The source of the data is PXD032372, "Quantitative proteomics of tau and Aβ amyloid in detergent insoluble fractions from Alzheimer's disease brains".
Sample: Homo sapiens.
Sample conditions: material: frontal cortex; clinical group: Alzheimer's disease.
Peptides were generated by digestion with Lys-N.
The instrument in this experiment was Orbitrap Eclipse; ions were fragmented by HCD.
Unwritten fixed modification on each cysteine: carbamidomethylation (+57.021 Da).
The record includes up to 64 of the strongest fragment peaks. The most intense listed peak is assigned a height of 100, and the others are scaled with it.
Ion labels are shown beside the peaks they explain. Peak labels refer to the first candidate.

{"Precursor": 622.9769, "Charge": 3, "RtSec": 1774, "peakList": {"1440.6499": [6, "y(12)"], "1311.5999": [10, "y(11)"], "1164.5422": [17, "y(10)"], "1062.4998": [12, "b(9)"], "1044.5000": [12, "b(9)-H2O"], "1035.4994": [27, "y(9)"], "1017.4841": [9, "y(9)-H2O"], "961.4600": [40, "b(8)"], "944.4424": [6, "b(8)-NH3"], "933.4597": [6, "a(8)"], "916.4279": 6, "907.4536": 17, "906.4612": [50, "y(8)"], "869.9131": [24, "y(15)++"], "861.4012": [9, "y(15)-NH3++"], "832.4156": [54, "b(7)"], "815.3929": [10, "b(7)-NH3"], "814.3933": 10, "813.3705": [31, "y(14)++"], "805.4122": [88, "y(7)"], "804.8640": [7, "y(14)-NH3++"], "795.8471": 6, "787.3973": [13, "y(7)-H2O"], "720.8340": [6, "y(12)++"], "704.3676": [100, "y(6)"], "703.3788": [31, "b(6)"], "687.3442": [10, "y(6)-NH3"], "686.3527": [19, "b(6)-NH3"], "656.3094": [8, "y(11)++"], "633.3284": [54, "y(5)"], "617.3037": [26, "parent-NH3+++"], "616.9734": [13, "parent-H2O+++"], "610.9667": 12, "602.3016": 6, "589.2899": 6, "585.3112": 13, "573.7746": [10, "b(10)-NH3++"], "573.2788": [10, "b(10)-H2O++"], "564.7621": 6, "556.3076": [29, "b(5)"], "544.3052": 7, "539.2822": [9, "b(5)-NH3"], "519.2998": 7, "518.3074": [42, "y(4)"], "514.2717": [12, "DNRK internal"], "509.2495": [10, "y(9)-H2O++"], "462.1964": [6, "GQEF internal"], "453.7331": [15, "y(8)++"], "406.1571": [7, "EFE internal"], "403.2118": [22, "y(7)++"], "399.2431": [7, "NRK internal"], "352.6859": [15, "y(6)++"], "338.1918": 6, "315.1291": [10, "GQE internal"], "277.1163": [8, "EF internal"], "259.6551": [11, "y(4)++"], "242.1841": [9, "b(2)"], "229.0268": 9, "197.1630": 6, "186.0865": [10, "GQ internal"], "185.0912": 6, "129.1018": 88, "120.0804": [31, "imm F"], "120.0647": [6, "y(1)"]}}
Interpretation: KLGQEFEETTADNRKT - 99%
Mods: none
Formula: C78H127N23O30
Calculated mass: 1865.9119 Da
Taxon: Homo sapiens
Stretches of unproven order: G3-Q4, N13-K15